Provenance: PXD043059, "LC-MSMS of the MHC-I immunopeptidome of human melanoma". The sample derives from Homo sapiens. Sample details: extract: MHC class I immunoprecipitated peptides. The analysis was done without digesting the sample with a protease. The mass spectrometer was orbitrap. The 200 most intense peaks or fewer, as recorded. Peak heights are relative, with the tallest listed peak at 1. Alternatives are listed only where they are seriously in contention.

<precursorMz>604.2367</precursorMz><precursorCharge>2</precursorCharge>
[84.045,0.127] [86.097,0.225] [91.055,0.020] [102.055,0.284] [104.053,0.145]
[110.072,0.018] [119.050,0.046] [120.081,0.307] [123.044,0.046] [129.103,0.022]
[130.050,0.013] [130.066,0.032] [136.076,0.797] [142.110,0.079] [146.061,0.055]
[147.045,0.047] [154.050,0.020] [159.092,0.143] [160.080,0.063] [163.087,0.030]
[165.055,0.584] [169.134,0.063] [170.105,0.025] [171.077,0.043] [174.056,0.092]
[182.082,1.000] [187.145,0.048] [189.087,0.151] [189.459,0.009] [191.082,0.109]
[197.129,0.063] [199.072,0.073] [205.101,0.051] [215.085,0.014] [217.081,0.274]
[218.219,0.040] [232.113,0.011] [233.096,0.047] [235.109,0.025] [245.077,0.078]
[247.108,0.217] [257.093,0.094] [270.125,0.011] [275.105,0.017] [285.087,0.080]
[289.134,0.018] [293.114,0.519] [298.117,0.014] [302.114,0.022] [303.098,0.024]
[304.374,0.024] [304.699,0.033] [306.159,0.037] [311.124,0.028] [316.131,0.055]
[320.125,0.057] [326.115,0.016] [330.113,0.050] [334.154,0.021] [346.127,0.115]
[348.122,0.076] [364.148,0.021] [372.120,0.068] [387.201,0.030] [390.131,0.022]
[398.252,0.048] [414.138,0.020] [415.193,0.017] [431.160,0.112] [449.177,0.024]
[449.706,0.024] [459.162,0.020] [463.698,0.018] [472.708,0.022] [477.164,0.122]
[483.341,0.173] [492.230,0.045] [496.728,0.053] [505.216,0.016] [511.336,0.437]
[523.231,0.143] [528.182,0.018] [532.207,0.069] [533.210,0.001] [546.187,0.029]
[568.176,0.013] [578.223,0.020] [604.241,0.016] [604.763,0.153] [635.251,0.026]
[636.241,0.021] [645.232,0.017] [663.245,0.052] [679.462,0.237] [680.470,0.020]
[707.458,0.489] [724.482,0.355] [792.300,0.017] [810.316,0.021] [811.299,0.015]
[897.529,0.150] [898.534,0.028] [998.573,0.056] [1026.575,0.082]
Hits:
1. MTDEWFSEY, probability 0.99
Formula: C55H70N10O19S
Monoisotopic mass: 1206.4539 Da
Precursor error: +4.1 ppm
Bond coverage: 7 of 8
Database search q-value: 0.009
Protein match: Bleomycin hydrolase (BLMH, Q13867)
Residues: 410-418
Protein's organism: Homo sapiens
Precursor neutral mass: 1206.459 Da
Residues the ladder does not order: M1-T2
Marked peaks: 182.082 [y1], 136.076 [imm Y], 293.114 [y2-H2O], 120.081 [imm F], 102.055 [imm E], 104.053 [imm M], 159.092 [imm W], 84.045 [imm E-H2O], 477.164 [b4], 346.127 [int. TDE], 431.160 [int. DEW], 348.122 [b3], 532.207 [int. TDEW], 320.125 [a3], 663.245 [b5], 205.101 [a2], 330.113 [b3-H2O], 233.096 [b2], 311.124 [y2], 635.251 [a5], 810.316 [b6], 364.148 [int. FSE], 578.223 [int. DEWF], 459.162 [b4-H2O], 645.232 [b5-H2O], 792.300 [b6-H2O], 215.085 [b2-H2O], 533.210 [int. TDEW iso1]